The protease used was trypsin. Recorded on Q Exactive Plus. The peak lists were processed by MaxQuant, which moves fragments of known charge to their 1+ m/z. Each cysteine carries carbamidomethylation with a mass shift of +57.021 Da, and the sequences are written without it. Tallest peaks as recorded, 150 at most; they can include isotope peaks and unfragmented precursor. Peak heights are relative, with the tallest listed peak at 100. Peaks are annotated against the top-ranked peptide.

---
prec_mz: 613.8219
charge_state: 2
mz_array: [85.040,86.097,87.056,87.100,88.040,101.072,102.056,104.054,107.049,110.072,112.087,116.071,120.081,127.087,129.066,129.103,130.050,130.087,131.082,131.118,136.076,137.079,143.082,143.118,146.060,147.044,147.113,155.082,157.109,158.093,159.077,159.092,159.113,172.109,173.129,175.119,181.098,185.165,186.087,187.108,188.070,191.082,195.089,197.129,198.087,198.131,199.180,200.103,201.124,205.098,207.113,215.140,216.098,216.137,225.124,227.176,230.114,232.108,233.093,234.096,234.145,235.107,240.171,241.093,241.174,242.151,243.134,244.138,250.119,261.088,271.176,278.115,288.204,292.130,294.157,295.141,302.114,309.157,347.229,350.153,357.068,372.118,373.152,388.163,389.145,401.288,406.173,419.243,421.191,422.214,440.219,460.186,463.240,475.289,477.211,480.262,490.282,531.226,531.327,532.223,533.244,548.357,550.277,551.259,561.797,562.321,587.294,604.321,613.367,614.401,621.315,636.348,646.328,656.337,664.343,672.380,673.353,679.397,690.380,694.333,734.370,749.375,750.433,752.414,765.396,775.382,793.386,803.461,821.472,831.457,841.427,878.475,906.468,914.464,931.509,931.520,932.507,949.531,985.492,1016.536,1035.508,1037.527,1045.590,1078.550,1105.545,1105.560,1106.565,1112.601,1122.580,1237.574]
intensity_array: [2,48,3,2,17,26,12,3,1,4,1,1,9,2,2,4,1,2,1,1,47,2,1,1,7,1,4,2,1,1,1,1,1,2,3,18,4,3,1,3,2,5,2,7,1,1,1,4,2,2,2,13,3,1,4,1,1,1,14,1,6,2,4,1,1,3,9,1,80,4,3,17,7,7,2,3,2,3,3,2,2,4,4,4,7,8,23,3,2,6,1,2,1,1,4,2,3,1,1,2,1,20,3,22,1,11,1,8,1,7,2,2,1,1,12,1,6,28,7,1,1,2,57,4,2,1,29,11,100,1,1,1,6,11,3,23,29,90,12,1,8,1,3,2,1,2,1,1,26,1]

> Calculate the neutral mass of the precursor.
Take the m/z, subtract 1.00728, multiply what remains by 2, and you get 1225.629 Da.

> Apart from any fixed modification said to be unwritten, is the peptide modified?
No, none.

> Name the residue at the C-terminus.
Arginine (R)

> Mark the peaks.
  86.097 imm. L/I
  87.056 a1
  87.100 imm. L/I 13C
  101.072 imm. Q
  104.054 imm. M
  112.087 imm. R-NH3
  120.081 imm. F
  136.076 imm. Y
  137.079 imm. Y 13C
  143.082 int AA
  157.109 y1-H2O
  158.093 y1-NH3
  172.109 int QA-CO
  175.119 y1
  199.180 int IL-CO
  200.103 int QA
  227.176 int IL
  250.119 a2
  261.088 b2-NH3
  271.176 y2-NH3
  278.115 b2
  288.204 y2
  292.130 int YQ
  350.153 int AMF
  388.163 b3-H2O
  389.145 b3-NH3
  401.288 y3
  406.173 b3
  421.191 int AAMF
  460.186 b4-NH3
  463.240 int AMFI
  477.211 b4
  531.226 b5-NH3
  531.327 y4-NH3
  548.357 y4
  679.397 y5
  750.433 y6
  821.472 y7
  932.507 y8-NH3
  949.531 y8
  1035.508 b9-NH3
  1112.601 y9

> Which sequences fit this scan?
NYQAAMFILR, 99%

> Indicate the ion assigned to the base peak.
That peak, m/z 821.472, is y7: the last 7 residues (AAMFILR), charge 1+.

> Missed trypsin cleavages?
Missed sites: 0.